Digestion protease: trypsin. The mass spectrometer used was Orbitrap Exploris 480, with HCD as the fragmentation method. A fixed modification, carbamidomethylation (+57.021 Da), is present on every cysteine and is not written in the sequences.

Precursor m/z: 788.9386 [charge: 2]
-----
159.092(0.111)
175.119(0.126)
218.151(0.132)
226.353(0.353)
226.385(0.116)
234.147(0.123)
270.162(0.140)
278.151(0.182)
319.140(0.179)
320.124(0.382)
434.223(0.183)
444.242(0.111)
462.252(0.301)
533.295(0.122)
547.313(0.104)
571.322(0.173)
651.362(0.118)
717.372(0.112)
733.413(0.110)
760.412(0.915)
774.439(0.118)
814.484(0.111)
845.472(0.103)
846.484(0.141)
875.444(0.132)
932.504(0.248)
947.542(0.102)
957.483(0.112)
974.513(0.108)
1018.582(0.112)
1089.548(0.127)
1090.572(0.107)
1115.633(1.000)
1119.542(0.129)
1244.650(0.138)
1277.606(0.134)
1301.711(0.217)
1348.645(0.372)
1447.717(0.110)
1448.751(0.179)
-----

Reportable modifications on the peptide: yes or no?
No, none to report.

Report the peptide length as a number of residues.
The peptide is 14 residues long.

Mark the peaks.
1115.633: y11, 462.252: b3, 1301.711: y12, 846.484: y8, 234.147: y2, 533.295: y5, 651.362: y12(2+), 1018.582: y10, 159.092: imm W, 444.242: b3-H2O, 733.413: y7, 947.542: y9

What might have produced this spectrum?
* KFWPATLSILGESK (confidence 99%)